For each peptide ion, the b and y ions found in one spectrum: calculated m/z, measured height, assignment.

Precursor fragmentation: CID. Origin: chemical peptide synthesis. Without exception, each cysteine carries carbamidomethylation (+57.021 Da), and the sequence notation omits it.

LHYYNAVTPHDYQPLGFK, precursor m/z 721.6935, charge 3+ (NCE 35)
207.610 1 b3++
251.150 54 b2
294.181 1 y2
351.203 5 y3
381.682 1 b6++
414.214 34 b3
431.216 2 b7++
464.287 1 y4
481.740 5 b8++
484.248 1 y8++
530.267 1 b9++
552.777 33 y9++
561.340 21 y5
577.277 4 b4
598.796 5 b10++
601.304 90 y10++
651.828 30 y11++
656.309 11 b11++
689.398 3 y6
691.320 5 b5
701.362 13 y12++
736.880 9 y13++
737.841 3 b12++
762.357 12 b6
793.902 28 y14++
801.870 8 b13++
850.397 2 b14++
852.461 15 y7
861.425 26 b7
875.433 100 y15++
906.939 6 b15++
935.450 9 b16++
962.473 20 b8
967.488 20 y8
1025.495 4 y17++
1059.526 1 b9
1104.547 7 y9
1196.585 1 b10
1201.600 41 y10
1302.648 22 y11
1311.612 1 b11
1401.716 3 y12
1472.753 1 y13
1474.675 1 b12

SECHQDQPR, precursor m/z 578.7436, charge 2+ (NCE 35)
175.119 9 y1
217.082 7 b2
258.132 3 y4++
272.172 42 y2
322.162 1 y5++
377.113 5 b3
379.132 2 b6++
390.691 20 y6++
400.230 67 y3
443.161 4 b7++
470.706 100 y7++
491.688 2 b8++
514.171 23 b4
515.257 51 y4
535.228 21 y8++
642.230 19 b5
643.316 51 y5
757.257 60 b6
780.375 32 y6
885.316 43 b7
940.405 13 y7
982.368 3 b8

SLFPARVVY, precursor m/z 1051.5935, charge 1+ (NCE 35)
348.192 2 b3
380.218 1 y3
445.245 2 b4
516.282 3 b5
536.319 7 y4
607.356 5 y5
672.383 100 b6
704.409 39 y6
771.451 47 b7
851.477 16 y7
870.520 91 b8
964.561 5 y8

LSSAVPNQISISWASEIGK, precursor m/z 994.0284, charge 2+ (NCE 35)
317.218 2 y3
359.193 3 b4
446.261 4 y4
458.261 10 b5
533.293 4 y5
539.282 1 y10++
555.314 1 b6
604.330 2 y6
669.357 2 b7
765.402 38 y14++
790.409 4 y7
797.415 3 b8
814.936 8 y15++
850.454 5 y16++
877.441 19 y8
893.970 3 y17++
910.499 4 b9
937.486 3 y18++
997.531 1 b10
1077.557 18 y10
1110.615 5 b11
1190.642 7 y11
1318.700 1 y12
1383.727 2 b13
1432.743 3 y13
1454.764 2 b14
1529.796 100 y14
1541.796 3 b15
1628.864 6 y15
1670.838 2 b16
1783.922 3 b17
1840.944 5 b18

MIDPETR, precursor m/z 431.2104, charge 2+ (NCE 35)
175.119 1 y1
245.132 35 b2
251.635 1 y4++
276.167 1 y2
309.148 3 y5++
360.159 32 b3
365.690 1 y6++
405.209 1 y3
457.212 1 b4
502.262 45 y4
586.254 1 b5
617.289 100 y5
687.302 1 b6
730.373 11 y6

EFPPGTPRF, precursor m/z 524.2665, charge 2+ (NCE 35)
166.086 2 y1
277.118 2 b2
322.187 1 y2
337.685 1 y6++
374.171 1 b3
386.211 100 y7++
419.240 9 y3
441.727 6 b8++
459.745 2 y8++
471.224 1 b4
520.288 1 y4
528.245 1 b5
577.309 2 y5
629.293 1 b6
674.362 6 y6
726.346 1 b7
771.415 4 y7
882.447 2 b8
918.483 1 y8

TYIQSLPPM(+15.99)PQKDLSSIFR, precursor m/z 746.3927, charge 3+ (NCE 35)
265.118 4 b2
305.171 1 y5++
322.187 1 y2
378.202 2 b3
419.227 1 y7++
435.271 1 y3
483.274 1 y8++
506.261 2 b4
522.303 1 y4
547.304 1 y9++
593.293 2 b5
595.830 3 y10++
609.336 2 y5
669.348 1 y11++
706.377 13 b6
717.874 1 y12++
722.420 1 y6
758.379 1 b13++
766.401 100 y13++
803.430 1 b7
814.921 1 b14++
822.943 12 y14++
837.446 1 y7
858.437 1 b15++
866.459 24 y15++
900.483 1 b8
958.495 1 b17++
965.541 1 y8
1032.030 1 b18++
1047.518 1 b9
1068.562 1 y18++
1093.600 1 y9
1144.571 1 b10
1190.653 1 y10
1272.629 1 b11
1531.794 1 y13

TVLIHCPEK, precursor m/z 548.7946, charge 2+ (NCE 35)
201.123 21 b2
267.123 1 y4++
276.155 1 y2
314.207 23 b3
335.652 15 y5++
373.208 11 y3
392.195 6 y6++
411.221 1 b7++
427.292 5 b4
448.737 100 y7++
475.742 1 b8++
498.271 8 y8++
533.239 26 y4
564.350 10 b5
670.298 63 y5
724.381 9 b6
783.382 39 y6
821.434 1 b7
896.466 56 y7
950.476 8 b8
995.534 1 y8

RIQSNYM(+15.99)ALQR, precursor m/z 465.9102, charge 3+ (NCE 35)
175.119 11 y1
199.629 1 b3++
208.634 4 y3++
243.145 1 b4++
244.153 6 y4++
270.192 2 b2
300.167 4 b5++
303.178 31 y2
317.671 22 y5++
381.698 36 b6++
398.251 17 b3
399.202 47 y6++
416.262 40 y3
455.216 86 b7++
456.224 14 y7++
485.283 4 b4
487.299 100 y4
490.735 31 b8++
499.740 11 y8++
547.277 28 b9++
563.769 2 y9++
599.326 38 b5
611.306 21 b10++
620.311 1 y10++
634.334 38 y5
762.389 23 b6
797.397 6 y6
909.425 3 b7
911.440 1 y7
980.462 4 b8
998.472 1 y8
1093.546 1 b9

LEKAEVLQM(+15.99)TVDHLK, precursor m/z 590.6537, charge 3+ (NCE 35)
186.118 1 b3++
199.132 7 y3++
243.134 13 b2
256.645 1 y4++
260.197 4 y2
286.158 2 b5++
306.179 1 y5++
335.692 3 b6++
356.703 7 y6++
371.229 5 b3
392.234 5 b7++
397.256 13 y3
430.221 15 y7++
442.266 11 b4
456.263 13 b8++
494.250 16 y8++
512.283 27 y4
529.781 10 b9++
550.792 18 y9++
571.309 18 b5
580.305 13 b10++
600.326 8 y10++
611.351 19 y5
629.839 6 b11++
670.377 36 b6
687.353 5 b12++
700.366 46 y12++
712.399 37 y6
755.882 34 b13++
764.414 100 y13++
783.461 26 b7
812.424 22 b14++
828.935 17 y14++
859.434 36 y7
911.520 9 b8
987.493 7 y8
1058.555 1 b9
1100.577 1 y9
1159.603 1 b10
1199.645 1 y10
1258.671 1 b11
1373.698 1 b12

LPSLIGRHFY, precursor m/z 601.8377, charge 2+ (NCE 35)
182.081 4 y1
211.144 3 b2
298.176 11 b3
329.150 17 y2
340.169 1 y5++
369.237 1 b7++
396.711 4 y6++
411.260 14 b4
437.767 20 b8++
453.253 5 y7++
466.208 7 y3
496.769 25 y8++
511.301 81 b9++
524.344 10 b5
545.296 100 y9++
581.366 3 b6
622.310 4 y4
679.331 54 y5
737.467 8 b7
792.415 33 y6
874.526 31 b8
905.499 9 y7
992.531 21 y8
1021.594 7 b9
1089.584 2 y9

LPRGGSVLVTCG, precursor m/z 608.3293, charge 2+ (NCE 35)
211.144 1 b2
236.070 26 y2
334.198 1 b7++
337.118 49 y3
367.245 1 b3
390.740 2 b8++
424.267 1 b4
436.186 11 y4
440.274 7 b9++
490.798 9 b10++
503.261 1 y10++
549.270 10 y5
551.787 5 y11++
568.320 2 b6
570.813 29 b11++
648.339 1 y6
667.389 14 b7
735.371 1 y7
780.473 29 b8
792.392 1 y8
849.413 2 y9
879.541 100 b9
980.589 36 b10
1005.515 1 y10
1102.567 1 y11

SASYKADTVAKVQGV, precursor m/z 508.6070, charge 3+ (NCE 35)
159.076 8 b2
175.108 6 y2
246.108 1 b3
265.668 1 y5++
269.137 1 b5++
301.187 7 y6++
303.166 2 y3
350.721 13 y7++
362.169 1 b7++
401.245 3 y8++
402.235 4 y4
409.172 2 b4
412.693 6 b8++
458.759 2 y9++
462.227 39 b9++
494.277 2 y10++
530.330 18 y5
537.267 2 b5
558.325 2 y11++
601.367 100 y6
608.304 1 b6
611.327 4 b12++
639.856 12 y12++
675.357 36 b13++
683.372 87 y13++
700.435 6 y7
703.867 31 b14++
718.891 3 y14++
723.331 3 b7
801.483 1 y8
824.378 21 b8
916.510 1 y9
923.447 5 b9
987.547 1 y10
994.484 2 b10
1115.642 1 y11
1122.579 1 b11
1221.647 1 b12
1278.705 1 y12